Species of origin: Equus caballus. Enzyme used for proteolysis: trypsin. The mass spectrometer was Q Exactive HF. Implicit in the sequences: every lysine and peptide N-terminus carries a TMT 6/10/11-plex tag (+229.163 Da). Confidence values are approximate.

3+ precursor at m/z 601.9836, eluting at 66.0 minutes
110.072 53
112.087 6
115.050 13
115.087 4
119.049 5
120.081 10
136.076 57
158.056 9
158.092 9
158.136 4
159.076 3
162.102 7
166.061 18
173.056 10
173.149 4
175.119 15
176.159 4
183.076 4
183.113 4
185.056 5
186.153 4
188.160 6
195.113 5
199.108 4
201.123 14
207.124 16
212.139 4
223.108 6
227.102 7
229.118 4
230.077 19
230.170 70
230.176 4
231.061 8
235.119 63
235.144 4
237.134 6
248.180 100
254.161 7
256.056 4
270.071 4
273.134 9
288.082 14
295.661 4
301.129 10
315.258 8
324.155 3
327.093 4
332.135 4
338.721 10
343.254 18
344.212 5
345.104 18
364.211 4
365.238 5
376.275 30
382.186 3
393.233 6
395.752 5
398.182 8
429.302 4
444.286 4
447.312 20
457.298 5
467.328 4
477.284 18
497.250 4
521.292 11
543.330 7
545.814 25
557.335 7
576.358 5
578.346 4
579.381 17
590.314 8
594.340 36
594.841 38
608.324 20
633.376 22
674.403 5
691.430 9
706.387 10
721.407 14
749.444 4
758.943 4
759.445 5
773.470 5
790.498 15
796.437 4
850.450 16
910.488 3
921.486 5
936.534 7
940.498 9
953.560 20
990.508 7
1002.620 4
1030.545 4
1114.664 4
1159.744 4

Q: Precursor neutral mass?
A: Evaluating 3 × (m/z − 1.00728) gives 1802.929 Da.

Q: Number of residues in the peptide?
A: Residues: 12.

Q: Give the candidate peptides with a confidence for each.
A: YQSLEASYGEAK - confident

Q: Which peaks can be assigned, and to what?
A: 376.275 is y1+ +K, 447.312 is y2+ +A, 576.358 is y3+ +E, 633.376 is y4+ +G, 796.437 is y5+ +Y, 393.233 is b1+ +Y, 521.292 is b2+ +Q, 608.324 is b3+ +S, 721.407 is b4+ +L, 850.450 is b5+ +E, 921.486 is b6+ +A, 429.302 is y2-H2O+, 590.314 is b3-H2O+, 990.508 is b7-H2O+, 365.238 is a1+, 136.076 is imm Y, 230.170 is cleaved tag